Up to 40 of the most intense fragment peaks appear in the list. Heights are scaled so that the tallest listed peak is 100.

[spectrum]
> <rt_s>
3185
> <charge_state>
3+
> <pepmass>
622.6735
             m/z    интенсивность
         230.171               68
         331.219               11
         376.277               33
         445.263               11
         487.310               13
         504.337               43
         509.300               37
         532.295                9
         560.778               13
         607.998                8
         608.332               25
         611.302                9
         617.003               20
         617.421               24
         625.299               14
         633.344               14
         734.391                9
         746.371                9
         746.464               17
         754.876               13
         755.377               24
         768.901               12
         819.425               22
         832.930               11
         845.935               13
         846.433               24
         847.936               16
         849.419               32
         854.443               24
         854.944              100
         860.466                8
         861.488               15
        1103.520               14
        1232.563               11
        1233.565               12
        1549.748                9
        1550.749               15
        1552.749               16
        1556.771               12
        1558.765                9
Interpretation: [TMT6plex]-TNSTTDRDEIQK[TMT6plex] - 99%
Mods: a TMT 6/10/11-plex tag on the N-terminus and a TMT 6/10/11-plex tag on K12
Calculated monoisotopic mass: 1864.9896 Da
Precursor mass error: +4.8 ppm
Bonds covered: 11 of 11
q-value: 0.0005
From protein: Flagellin (Dhaf_4189, B8FTV4)
Position in protein: 101-112
Taxon: Desulfitobacterium hafniense
Order not fixed by the main ion series: none
Fragment assignments: 376.277 -> y1, 504.337 -> y2, 617.421 -> y3, 746.464 -> y4, 861.488 -> y5, 509.300 -> y6++, 331.219 -> b1, 445.263 -> b2, 532.295 -> b3, 633.344 -> b4, 734.391 -> b5, 849.419 -> b6, 560.778 -> b8++, 625.299 -> b9++, 487.310 -> y2-NH3, 608.332 -> y8-H2O++, 1103.520 -> b8-NH3, 1232.563 -> b9-NH3, 617.003 -> p-NH3+++, 230.171 -> intact tag, 1233.565 -> b9-NH3 M+1

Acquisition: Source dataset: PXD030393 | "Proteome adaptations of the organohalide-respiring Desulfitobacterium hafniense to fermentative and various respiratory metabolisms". The sample was obtained from Desulfitobacterium hafniense DCB-2. Sample details: strain: DCB-2; material: cells; extract: OFF-Gel peptide fraction; fraction: 02. Proteins were proteolysed with trypsin. Instrument: Orbitrap Fusion Lumos, HCD.